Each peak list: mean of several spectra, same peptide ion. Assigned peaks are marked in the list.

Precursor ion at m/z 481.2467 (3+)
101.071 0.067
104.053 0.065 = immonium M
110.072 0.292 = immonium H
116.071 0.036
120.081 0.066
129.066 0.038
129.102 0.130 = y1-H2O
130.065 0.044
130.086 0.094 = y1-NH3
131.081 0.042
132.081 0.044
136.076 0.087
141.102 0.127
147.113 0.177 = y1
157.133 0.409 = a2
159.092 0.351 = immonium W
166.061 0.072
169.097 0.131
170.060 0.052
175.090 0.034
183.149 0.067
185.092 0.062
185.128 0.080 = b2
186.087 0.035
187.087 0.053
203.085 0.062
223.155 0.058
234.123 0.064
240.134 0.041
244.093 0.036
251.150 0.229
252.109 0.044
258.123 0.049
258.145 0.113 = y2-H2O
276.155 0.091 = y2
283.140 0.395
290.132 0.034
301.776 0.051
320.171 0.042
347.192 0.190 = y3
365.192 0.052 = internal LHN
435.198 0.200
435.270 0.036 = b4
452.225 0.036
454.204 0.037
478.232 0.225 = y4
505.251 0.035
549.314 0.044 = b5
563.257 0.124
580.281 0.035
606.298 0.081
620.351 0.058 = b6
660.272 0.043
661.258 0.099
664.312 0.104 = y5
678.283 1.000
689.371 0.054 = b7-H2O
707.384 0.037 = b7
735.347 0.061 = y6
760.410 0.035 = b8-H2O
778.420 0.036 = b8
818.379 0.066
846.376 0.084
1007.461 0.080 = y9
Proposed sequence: AILHNASAWMAEK
How sure: 99%
Backbone bonds with an ion: 10 of 12
Source protein: Dihydromonapterin reductase (folM, P0AFS3)
Residues: 81-93

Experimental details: The sample analysed here came from Escherichia coli. The fragmentation method was HCD.